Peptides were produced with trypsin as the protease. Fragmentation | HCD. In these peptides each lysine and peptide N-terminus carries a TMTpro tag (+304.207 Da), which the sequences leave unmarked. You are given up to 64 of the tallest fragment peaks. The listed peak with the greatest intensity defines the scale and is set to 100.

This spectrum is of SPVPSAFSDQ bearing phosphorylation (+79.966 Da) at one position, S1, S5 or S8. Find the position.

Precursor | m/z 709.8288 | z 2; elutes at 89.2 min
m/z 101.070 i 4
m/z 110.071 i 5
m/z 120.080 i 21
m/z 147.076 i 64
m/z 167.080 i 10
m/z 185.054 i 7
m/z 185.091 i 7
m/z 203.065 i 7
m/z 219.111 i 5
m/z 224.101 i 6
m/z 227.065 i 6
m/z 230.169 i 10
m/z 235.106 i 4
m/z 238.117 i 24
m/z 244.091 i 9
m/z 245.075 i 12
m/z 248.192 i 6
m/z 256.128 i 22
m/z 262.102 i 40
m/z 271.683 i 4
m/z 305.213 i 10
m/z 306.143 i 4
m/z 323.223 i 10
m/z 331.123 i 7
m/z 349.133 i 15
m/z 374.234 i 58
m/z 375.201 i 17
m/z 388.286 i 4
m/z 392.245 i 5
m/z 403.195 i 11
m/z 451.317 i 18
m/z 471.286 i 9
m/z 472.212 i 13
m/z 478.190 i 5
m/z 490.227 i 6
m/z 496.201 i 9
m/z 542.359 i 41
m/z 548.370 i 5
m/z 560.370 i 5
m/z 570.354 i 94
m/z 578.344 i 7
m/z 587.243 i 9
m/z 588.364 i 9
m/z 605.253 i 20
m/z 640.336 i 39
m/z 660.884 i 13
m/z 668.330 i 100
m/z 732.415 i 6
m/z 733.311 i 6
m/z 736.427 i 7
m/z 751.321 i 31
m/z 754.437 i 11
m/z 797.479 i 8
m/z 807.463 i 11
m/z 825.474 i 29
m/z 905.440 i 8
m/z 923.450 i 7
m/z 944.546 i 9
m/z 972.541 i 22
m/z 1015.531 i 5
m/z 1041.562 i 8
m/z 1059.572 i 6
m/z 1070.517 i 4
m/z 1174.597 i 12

The fragment evidence, b1 at 472.212, b3 at 668.330 and y7 at 751.321, agrees with S1 but not with S5. Ion evidence (y3 at 349.133, b3 at 668.330 and y7 at 751.321) fits S1, not S8. Localized to S1: S(ph)PVPSAFSDQ.

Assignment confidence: firm
Peak assignments: 101.070: imm. Q, 120.080: imm. F, 147.076: y1, 167.080: internal-PS-H2O, 185.054: internal-SD-H2O, 185.091: internal-PS, 203.065: internal-SD, 219.111: internal-AF, 235.106: internal-FS, 238.117: internal-PSA-H2O, 244.091: y2-H2O, 245.075: y2-NH3, 256.128: internal-PSA, 262.102: y2, 305.213: whole tag, 306.143: internal-SAF, 331.123: y3-H2O, 349.133: y3, 403.195: internal-PSAF, 471.286: b2-H3PO4, 472.212: b1, 478.190: y4-H2O, 490.227: internal-PSAFS, 496.201: y4, 570.354: b3-H3PO4, 605.253: internal-PSAFSD, 640.336: a3, 668.330: b3, 733.311: y7-H2O, 751.321: y7, 754.437: b5-H3PO4, 825.474: b6-H3PO4, 905.440: b6-H2O, 923.450: b6, 972.541: b7-H3PO4, 1059.572: b8-H3PO4, 1070.517: b7, 1174.597: b9-H3PO4